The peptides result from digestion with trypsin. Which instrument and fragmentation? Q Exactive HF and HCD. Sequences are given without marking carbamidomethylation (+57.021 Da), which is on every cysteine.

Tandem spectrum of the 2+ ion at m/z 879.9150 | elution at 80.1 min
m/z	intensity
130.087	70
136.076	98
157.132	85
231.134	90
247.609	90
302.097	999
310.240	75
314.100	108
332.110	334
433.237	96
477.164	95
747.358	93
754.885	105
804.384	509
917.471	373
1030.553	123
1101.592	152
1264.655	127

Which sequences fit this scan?
1) DDTYYALLGAQDANTK (0.99)

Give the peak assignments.
y1-NH3	130.087
Imm-Y	136.076
y2-NH3	231.134
b3-H2O	314.100
b3	332.110
y4	433.237
b4-H2O	477.164
y7	747.358
y8	804.384
y9	917.471
y10	1030.553
y11	1101.592
y12	1264.655

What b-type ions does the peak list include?
b3.

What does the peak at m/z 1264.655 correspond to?
At m/z 1264.655: y12, corresponding to the last 12 residues (YALLGAQDANTK), charge 1+.

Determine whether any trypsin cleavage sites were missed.
Missed cleavages: none.